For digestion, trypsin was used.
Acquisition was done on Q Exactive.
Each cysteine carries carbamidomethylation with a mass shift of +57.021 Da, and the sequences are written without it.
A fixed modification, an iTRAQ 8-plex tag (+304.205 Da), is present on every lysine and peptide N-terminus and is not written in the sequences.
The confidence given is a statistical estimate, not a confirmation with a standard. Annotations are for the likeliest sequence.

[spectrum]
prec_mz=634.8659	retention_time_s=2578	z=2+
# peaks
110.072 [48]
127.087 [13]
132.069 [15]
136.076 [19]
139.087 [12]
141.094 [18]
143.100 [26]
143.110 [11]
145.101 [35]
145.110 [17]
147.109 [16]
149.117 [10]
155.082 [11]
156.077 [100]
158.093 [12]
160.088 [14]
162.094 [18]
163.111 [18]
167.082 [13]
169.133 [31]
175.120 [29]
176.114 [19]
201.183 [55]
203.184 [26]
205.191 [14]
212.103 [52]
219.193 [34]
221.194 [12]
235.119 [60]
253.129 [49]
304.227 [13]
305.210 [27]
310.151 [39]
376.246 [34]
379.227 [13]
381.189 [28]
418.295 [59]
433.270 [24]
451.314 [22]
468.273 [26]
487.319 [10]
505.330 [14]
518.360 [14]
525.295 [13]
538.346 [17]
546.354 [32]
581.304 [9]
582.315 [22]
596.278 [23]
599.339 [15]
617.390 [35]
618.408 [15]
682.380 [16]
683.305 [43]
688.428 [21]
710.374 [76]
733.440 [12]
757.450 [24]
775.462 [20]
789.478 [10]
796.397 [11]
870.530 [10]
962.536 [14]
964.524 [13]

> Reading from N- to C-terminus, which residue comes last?
Histidine (H)

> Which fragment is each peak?
y_1 at 156.077 | y_2 at 253.129 | y_3 at 310.151 | y_4 at 381.189 | y_6 at 581.304 | b_1 at 376.246 | b_2 at 433.270 | b_3 at 546.354 | b_4 at 617.390 | b_5 at 688.428 | b_6 at 775.462 | y_2-H2O at 235.119 | b_6-H2O at 757.450 | b_7-H2O at 870.530 | a_3 at 518.360 | H immonium at 110.072 | cleaved tag at 305.210

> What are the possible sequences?
AGLAASLAGPH
Estimated confidence: secure, 99%

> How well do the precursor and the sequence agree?
The error is -1.5 ppm relative to the theoretical m/z of 634.8668.

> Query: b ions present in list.
b1, b2, b3, b4, b5 and b6.